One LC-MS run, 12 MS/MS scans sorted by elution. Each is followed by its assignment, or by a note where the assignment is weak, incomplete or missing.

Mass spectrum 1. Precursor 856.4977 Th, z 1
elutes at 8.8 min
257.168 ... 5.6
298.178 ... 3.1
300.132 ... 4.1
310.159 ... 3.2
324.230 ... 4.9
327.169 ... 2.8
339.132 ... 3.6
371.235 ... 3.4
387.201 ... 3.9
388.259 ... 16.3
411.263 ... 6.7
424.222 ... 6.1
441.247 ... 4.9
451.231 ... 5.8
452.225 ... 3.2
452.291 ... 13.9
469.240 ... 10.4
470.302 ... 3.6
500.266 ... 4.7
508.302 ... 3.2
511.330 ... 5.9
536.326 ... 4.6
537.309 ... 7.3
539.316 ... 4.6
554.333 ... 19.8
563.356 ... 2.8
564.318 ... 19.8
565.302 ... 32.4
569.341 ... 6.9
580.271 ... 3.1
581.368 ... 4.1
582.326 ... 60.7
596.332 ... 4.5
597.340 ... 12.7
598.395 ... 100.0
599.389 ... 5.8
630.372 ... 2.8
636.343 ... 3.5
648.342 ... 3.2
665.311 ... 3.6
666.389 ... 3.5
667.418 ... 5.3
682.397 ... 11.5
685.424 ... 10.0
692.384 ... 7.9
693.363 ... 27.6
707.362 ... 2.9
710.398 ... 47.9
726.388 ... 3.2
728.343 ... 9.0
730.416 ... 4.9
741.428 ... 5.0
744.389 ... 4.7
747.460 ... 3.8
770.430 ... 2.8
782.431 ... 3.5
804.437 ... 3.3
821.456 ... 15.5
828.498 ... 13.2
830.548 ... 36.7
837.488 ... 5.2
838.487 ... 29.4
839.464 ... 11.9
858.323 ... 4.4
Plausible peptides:
* GNSPLLQK 0.90
Mods: none; Formula: C37H65N11O12
Assigned peaks: y5 (598.395), b6 (582.326), b7 (710.398), b6-NH3 (565.302), precursor-H2O (838.487), b7-NH3 (693.363), b6-H2O (564.318), a6 (554.333), y3 (388.259), int PLLQ (452.291), precursor-NH3 (839.464), a7 (682.397), b5 (469.240), y6 (685.424), b7-H2O (692.384), int SPLL (411.263), y5 13C (599.389), b5-H2O (451.231), y6-H2O (667.418), int PLL (324.230), a5 (441.247), y5-NH3 (581.368), b4-NH3 (339.132), y7-NH3 (782.431), b5-NH3 (452.225), int SPL (298.178)

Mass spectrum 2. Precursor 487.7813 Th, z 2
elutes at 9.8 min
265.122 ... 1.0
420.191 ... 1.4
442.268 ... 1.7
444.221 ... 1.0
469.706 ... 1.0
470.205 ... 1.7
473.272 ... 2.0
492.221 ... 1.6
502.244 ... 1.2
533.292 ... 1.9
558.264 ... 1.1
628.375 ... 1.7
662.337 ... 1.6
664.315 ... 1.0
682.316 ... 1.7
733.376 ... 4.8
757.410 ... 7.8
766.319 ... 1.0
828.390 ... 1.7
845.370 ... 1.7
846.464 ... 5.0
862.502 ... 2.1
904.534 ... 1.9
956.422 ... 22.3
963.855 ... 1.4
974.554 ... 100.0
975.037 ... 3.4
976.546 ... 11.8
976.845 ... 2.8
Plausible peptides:
* KLAESVEKA 0.90
Mods: none; Formula: C42H75N11O15
Assigned peaks: precursor (974.554), b7 (757.410), y8 (846.464), y7 (733.376), y5 (533.292), b6 (628.375), b4 (442.268), y6 (662.337)

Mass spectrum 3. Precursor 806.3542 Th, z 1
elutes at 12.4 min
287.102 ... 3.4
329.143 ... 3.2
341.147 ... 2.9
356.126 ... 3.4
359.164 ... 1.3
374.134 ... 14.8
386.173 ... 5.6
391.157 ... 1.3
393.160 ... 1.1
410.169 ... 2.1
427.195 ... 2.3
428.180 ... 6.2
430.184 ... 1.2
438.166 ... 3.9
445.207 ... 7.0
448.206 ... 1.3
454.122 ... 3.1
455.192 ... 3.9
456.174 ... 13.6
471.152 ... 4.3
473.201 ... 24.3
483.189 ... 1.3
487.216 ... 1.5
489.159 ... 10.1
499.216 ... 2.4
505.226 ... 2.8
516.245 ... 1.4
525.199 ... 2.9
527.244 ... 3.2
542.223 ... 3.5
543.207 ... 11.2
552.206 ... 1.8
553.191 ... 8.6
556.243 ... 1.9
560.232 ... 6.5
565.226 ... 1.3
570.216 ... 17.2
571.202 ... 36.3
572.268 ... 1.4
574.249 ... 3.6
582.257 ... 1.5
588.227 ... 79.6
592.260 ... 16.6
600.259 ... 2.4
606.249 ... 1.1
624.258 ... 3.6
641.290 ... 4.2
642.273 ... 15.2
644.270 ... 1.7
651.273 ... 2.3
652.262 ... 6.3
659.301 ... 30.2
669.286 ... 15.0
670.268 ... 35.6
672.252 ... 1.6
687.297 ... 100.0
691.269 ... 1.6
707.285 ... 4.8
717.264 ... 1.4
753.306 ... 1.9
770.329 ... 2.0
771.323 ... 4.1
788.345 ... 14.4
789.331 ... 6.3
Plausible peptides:
* VDSGNDVT 0.98
Mods: none; Formula: C31H51N9O16
Assigned peaks: b7 (687.297), b6 (588.227), b6-NH3 (571.202), b7-NH3 (670.268), a7 (659.301), b5 (473.201), b6-H2O (570.216), y6 (592.260), b7-H2O (669.286), int DSGN (374.134), precursor-H2O (788.345), b5-NH3 (456.174), a5 (445.207), a6 (560.232), precursor-NH3 (789.331), int GNDV (386.173), y7 (707.285), b5-H2O (455.192), y6-H2O (574.249), int GND (287.102), int NDV (329.143), b4-H2O (341.147), y5 (505.226), y5-H2O (487.216), y4 (448.206)

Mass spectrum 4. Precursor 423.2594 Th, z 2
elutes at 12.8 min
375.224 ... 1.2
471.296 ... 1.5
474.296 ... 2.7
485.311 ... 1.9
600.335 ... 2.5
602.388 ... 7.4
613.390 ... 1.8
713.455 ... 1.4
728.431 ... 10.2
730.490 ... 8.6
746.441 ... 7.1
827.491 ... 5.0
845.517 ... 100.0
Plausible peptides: unassigned

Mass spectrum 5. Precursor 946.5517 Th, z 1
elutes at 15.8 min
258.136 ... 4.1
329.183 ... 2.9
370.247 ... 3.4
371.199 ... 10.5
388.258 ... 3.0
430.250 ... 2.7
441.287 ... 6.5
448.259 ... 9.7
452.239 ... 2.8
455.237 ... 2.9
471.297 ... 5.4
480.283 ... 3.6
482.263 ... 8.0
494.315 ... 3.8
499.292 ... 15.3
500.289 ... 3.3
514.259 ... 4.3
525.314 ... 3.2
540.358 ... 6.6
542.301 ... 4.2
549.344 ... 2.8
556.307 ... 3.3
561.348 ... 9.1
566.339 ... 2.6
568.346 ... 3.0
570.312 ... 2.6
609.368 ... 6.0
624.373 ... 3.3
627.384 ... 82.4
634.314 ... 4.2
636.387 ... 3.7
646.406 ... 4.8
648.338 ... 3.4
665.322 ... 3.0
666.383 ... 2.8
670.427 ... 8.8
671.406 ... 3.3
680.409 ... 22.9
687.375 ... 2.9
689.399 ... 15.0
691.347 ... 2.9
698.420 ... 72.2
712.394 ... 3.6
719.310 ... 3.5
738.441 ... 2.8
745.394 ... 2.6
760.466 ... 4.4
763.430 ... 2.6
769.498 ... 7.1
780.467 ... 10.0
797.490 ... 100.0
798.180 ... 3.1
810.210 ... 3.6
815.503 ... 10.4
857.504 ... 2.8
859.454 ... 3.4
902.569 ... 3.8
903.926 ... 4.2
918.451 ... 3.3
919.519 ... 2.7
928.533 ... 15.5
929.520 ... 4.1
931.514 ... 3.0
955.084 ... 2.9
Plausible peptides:
* KEQLKAVM 0.95
Mods: none; Formula: C41H75N11O12S
Assigned peaks: b7 (797.490), b5 (627.384), b6 (698.420), b6-H2O (680.409), precursor-H2O (928.533), b4 (499.292), y6 (689.399), int EQL (371.199), b7-NH3 (780.467), y4 (448.259), y5 (561.348), a6 (670.427), b4-NH3 (482.263), a7 (769.498), int QLKA (441.287), b5-H2O (609.368), a4 (471.297), precursor-NH3 (929.520), int QLK (370.247), b4 13C (500.289), y4-H2O (430.250)

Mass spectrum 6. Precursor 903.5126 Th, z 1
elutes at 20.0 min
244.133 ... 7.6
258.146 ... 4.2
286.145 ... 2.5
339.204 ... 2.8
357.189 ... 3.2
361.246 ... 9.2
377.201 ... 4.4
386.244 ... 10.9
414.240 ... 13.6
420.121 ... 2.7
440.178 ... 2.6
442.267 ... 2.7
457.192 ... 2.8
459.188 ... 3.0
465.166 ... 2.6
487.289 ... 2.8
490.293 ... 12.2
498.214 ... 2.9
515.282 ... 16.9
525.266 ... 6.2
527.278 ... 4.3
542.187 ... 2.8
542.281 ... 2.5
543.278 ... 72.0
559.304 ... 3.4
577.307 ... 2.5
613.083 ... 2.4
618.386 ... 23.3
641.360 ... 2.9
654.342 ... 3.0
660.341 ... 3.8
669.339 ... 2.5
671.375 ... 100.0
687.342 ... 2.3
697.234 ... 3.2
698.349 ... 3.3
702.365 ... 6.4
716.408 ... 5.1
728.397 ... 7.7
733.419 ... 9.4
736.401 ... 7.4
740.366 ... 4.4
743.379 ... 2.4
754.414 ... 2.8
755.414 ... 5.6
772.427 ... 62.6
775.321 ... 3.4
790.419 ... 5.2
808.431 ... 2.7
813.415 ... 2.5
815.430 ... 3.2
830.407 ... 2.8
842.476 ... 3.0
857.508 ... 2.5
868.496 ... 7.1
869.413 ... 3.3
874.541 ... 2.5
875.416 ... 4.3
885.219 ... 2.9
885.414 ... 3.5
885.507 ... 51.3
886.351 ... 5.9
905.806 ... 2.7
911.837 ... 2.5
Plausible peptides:
* GIDKEKTI 0.95
Mods: none; Formula: C39H70N10O14
Assigned peaks: b6 (671.375), b5 (543.278), b7 (772.427), precursor-H2O (885.507), y5 (618.386), a5 (515.282), b4 (414.240), y4 (490.293), a4 (386.244), y6 (733.419), y3 (361.246), int DK (244.133), b5-H2O (525.266), b7-NH3 (755.414), y6-NH3 (716.408), a3 (258.146), b6-NH3 (654.342), int KEKT (487.289), b7-H2O (754.414), b3 (286.145)

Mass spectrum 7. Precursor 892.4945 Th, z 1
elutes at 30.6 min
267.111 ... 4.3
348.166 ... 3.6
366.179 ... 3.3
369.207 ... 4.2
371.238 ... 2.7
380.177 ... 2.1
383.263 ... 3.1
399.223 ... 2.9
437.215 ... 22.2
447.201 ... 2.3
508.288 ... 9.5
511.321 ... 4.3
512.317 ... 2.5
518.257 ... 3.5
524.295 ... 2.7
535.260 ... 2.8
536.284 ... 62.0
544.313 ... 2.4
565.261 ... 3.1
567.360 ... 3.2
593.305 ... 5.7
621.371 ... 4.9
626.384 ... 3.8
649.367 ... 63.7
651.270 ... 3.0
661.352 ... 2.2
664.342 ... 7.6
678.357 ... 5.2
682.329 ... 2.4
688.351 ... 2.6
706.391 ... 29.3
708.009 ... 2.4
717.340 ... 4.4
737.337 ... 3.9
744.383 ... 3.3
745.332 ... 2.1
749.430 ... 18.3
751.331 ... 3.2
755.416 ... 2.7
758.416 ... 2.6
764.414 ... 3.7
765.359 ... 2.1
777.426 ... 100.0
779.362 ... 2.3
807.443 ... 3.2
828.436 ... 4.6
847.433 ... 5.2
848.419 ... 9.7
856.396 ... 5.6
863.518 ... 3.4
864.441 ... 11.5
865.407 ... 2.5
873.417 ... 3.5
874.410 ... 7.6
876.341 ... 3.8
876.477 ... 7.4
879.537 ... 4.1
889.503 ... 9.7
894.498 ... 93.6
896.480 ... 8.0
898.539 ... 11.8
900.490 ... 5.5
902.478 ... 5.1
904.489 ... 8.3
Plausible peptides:
* HEVAVLGAP 0.95
Mods: none; Formula: C40H65N11O12
Assigned peaks: b8 (777.426), b6 (649.367), b5 (536.284), b7 (706.391), b4 (437.215), a8 (749.430), a5 (508.288), a6 (621.371), b2 (267.111), y7 (626.384), b3 (366.179), int VAVL (383.263), int EVAV (399.223)

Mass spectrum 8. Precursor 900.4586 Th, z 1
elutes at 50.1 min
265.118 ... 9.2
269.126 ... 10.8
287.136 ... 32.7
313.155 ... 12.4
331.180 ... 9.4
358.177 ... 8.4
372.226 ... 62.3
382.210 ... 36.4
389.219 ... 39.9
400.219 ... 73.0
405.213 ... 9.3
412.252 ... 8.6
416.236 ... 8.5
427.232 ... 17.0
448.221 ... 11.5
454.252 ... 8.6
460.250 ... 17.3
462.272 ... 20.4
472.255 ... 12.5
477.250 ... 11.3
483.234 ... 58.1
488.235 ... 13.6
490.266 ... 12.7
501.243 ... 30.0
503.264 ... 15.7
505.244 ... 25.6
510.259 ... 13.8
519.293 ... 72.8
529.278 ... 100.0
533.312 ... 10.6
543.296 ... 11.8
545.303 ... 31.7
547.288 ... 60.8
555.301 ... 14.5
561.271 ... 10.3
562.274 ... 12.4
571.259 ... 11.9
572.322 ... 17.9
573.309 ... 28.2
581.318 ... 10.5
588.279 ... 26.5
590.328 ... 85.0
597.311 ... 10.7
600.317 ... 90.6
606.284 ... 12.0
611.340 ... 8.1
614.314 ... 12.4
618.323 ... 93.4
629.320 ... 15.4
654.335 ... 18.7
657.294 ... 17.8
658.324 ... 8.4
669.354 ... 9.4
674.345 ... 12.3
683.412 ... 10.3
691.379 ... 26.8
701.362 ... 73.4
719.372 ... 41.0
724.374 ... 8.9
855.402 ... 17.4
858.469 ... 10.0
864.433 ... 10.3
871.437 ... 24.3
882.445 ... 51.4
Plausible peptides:
* GTAGIFATY 0.95
Mods: none; Formula: C42H61N9O13
Assigned peaks: b6-H2O (529.278), b7 (618.323), b7-H2O (600.317), a7 (590.328), b8-H2O (701.362), b5 (400.219), a6 (519.293), a5 (372.226), b6 (547.288), precursor-H2O (882.445), b8 (719.372), int AGIF (389.219), b5-H2O (382.210), b4 (287.136), y4 (501.243), a8 (691.379), y5 (614.314), b4-H2O (269.126), y2-H2O (265.118), y7-H2O (724.374)

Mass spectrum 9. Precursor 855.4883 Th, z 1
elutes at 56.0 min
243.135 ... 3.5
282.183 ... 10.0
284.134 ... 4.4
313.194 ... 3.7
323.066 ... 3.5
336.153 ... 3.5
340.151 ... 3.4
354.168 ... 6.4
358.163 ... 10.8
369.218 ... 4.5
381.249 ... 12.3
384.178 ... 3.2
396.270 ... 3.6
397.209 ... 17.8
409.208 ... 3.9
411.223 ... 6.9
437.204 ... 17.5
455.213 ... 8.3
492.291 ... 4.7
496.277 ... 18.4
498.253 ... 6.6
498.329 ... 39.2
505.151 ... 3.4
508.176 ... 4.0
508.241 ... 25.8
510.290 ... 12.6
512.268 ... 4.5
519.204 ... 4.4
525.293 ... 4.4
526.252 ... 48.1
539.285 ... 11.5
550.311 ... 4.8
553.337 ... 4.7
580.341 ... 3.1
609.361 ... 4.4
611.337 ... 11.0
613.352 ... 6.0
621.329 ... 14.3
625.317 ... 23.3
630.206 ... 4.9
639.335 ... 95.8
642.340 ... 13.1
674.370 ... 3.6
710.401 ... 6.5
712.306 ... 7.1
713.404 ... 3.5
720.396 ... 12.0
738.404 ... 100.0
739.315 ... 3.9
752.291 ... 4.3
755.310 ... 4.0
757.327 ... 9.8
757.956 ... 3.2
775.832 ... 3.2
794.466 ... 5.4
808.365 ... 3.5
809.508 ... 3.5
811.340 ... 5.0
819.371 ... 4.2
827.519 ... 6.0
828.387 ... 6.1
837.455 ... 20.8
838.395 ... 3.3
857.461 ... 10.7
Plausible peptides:
* EIDPALVV 0.95
Mods: none; Formula: C39H66N8O13
Assigned peaks: b7 (738.404), b6 (639.335), b5 (526.252), y5 (498.329), b5-H2O (508.241), int IDPA (397.209), b4-H2O (437.204), b6-H2O (621.329), int PALV (381.249), b7-H2O (720.396), a6 (611.337), b3 (358.163), int PAL (282.183), b4 (455.213), a5 (498.253), a7 (710.401), y6 (613.352), b2 (243.135)

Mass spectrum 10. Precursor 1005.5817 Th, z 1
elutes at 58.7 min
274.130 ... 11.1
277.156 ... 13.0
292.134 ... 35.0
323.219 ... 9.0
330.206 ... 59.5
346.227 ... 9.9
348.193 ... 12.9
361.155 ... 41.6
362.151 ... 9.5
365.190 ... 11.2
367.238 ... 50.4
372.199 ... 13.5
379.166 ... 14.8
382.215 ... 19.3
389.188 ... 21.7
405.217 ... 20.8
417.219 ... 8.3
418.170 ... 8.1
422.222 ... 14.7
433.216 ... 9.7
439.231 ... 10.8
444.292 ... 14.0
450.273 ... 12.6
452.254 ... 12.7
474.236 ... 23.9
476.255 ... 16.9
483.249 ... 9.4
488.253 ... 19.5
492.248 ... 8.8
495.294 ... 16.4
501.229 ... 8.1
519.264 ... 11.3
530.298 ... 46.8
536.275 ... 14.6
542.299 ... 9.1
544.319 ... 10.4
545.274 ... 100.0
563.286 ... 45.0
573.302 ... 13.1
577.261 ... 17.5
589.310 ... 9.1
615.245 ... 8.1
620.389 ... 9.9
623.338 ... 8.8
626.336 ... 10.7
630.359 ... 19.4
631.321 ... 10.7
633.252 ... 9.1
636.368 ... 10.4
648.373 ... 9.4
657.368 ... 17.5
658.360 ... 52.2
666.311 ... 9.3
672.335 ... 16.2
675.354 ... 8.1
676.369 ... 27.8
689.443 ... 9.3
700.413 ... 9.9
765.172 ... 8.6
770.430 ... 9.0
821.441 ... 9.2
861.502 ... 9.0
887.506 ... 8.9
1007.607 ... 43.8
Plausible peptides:
* ALYQSLPTL 0.95
Mods: none; Formula: C47H76N10O14
Assigned peaks: b5-H2O (545.274), y3 (330.206), b5 (563.286), int YQS-H2O (361.155), b6 (676.369), int LYQ (405.217), b4 (476.255), int YQS (379.166), b3 (348.193), a6 (648.373), y7 (821.441), int LYQS (492.248)

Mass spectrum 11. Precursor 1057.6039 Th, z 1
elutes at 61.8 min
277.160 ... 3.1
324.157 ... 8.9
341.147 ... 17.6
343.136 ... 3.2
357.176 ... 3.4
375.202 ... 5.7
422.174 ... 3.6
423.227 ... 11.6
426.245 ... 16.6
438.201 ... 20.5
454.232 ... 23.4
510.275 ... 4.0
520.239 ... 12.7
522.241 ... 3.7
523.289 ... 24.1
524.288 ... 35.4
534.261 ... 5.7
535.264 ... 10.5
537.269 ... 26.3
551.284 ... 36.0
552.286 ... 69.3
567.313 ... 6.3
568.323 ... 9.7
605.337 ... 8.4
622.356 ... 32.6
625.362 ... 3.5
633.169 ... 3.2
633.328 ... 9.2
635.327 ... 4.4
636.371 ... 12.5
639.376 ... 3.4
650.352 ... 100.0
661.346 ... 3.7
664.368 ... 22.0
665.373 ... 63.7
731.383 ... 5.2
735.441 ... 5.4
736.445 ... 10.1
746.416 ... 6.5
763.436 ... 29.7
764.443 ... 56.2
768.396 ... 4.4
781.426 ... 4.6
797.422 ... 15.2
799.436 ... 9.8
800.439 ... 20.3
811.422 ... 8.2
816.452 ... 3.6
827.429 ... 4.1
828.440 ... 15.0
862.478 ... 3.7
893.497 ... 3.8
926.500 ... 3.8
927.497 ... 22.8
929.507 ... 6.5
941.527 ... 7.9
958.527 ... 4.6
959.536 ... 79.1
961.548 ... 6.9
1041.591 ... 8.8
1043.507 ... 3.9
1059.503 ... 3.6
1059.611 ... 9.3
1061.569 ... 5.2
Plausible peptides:
* VPPENIIYI 0.98
Mods: none; Formula: C51H80N10O14
Assigned peaks: b6 (650.352), int PPENI (551.284), a6 (622.356), b7 (763.436), b5 (537.269), int PENI (454.232), int PPENII (664.368), int PPEN (438.201), int PEN (341.147), b5-NH3 (520.239), b4 (423.227), b6-NH3 (633.328), int PPE (324.157), b7-NH3 (746.416), int PENII (567.313), a7 (735.441), y8 (958.527), b8 (926.500), int ENI (357.176), y2-H2O (277.160)

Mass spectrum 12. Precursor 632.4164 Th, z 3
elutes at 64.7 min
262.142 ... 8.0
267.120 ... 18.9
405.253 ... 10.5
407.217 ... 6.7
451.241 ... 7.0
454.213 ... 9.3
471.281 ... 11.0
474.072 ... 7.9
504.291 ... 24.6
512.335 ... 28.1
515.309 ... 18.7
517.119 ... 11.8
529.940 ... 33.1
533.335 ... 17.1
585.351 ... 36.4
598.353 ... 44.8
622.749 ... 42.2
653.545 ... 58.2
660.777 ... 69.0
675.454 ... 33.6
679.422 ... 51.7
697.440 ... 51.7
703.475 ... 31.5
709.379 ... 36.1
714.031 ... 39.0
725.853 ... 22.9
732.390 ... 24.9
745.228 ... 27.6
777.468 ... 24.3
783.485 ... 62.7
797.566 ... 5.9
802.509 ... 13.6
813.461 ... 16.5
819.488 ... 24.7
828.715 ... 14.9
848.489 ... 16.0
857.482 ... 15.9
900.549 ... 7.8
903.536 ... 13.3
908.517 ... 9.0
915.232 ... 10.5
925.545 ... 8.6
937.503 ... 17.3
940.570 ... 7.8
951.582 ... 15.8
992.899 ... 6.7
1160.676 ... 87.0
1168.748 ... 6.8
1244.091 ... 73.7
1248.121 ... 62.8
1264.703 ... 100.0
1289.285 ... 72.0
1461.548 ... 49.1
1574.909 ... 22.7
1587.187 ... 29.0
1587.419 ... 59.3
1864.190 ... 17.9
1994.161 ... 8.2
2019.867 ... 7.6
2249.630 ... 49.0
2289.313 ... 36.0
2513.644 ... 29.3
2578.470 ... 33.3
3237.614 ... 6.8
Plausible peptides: no peptide assigned

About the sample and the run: The specimen is from Homo sapiens. Peptides analyzed as is, no protease digest. Which instrument? timsTOF SCP.